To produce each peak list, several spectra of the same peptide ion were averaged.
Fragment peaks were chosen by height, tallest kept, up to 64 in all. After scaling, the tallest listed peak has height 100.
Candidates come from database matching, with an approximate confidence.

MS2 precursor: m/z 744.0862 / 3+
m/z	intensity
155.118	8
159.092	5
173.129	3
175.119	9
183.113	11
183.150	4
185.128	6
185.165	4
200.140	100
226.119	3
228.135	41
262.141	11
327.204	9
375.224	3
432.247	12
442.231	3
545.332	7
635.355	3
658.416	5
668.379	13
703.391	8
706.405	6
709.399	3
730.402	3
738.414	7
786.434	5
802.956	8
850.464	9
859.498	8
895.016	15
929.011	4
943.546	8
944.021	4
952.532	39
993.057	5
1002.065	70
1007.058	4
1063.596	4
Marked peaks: 262.141 -> y2 | 375.224 -> y3 | 432.247 -> y4 | 545.332 -> y5 | 658.416 -> y6 | 802.956 -> y14 2+ | 859.498 -> y15 2+ | 895.016 -> y16 2+ | 952.532 -> y17 2+ | 635.355 -> y17 3+ | 1002.065 -> y18 2+ | 668.379 -> y18 3+ | 228.135 -> b2 | 327.204 -> b3 | 442.231 -> b4 | 944.021 -> y17-NH3 2+ | 993.057 -> y18-H2O 2+ | 200.140 -> a2 | 738.414 -> prec-NH3 3+ | 185.128 -> int. AI
Call: NIVDAIDKSRFDVVLLGIDK (near certain)
Mods: none
Formula: C100H168N26O31
Backbone bonds with an ion: 10 of 19
Taxon: Escherichia coli

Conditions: Material from Escherichia coli was analysed. Spectra were acquired by HCD fragmentation.